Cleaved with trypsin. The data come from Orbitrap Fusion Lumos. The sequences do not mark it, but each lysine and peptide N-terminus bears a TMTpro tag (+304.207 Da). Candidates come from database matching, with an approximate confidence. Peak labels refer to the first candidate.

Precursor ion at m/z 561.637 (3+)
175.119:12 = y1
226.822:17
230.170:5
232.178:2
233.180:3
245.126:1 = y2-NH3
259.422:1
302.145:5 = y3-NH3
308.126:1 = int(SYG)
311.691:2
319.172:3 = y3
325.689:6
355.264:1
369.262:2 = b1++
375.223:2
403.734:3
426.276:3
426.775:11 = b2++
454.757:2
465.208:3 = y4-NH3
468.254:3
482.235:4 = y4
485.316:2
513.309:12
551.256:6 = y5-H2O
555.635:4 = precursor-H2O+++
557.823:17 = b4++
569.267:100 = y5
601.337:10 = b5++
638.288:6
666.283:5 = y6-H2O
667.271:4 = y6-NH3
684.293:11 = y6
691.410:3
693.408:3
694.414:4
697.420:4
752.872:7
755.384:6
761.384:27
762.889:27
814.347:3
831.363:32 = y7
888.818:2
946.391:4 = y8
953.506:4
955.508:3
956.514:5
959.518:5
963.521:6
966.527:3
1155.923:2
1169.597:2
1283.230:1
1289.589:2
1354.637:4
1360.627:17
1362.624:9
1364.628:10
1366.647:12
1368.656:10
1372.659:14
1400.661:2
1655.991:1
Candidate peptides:
#1 KDFN[+0.9840]SYGSR: very strong
Elemental formula: C62[13C]14H117N15[15N]4O23; Bond coverage: 7 of 8; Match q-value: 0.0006; Protein: Aconitate hydratase (acnA, Q6MIH9); Organism: Bdellovibrio bacteriovorus; Observed mass: 1681.889 Da; Residues the ladder does not order: G7-S8